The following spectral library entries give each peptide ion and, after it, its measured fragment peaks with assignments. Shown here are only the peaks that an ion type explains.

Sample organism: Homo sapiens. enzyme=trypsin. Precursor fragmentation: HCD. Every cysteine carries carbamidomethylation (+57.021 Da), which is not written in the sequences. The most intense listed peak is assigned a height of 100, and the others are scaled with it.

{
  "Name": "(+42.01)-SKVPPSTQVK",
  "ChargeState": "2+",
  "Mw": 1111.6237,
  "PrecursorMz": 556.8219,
  "peakList": {"84.082": [12, "imm(K-NH3)"], "129.103": [2, "y1-H2O"], "130.087": [1, "y1-NH3"], "147.113": [4, "y1"], "230.151": [3, "a2"], "240.136": [4, "b2-H2O"], "258.146": [100, "b2"], "329.220": [3, "a3"], "330.190": [1, "y6(2+)"], "357.215": [18, "b3"], "378.718": [8, "y7(2+)"], "383.196": [1, "internal PPST"], "414.202": [3, "internal PSTQ"], "475.290": [3, "y4"], "511.257": [5, "internal PPSTQ"], "562.323": [2, "y5"], "610.324": [11, "internal PPSTQV"], "659.376": [14, "y6"], "738.421": [5, "y7-H2O"], "739.409": [3, "b7"], "756.429": [85, "y7"], "855.498": [8, "y8"]}
}
How sure: confident, 99%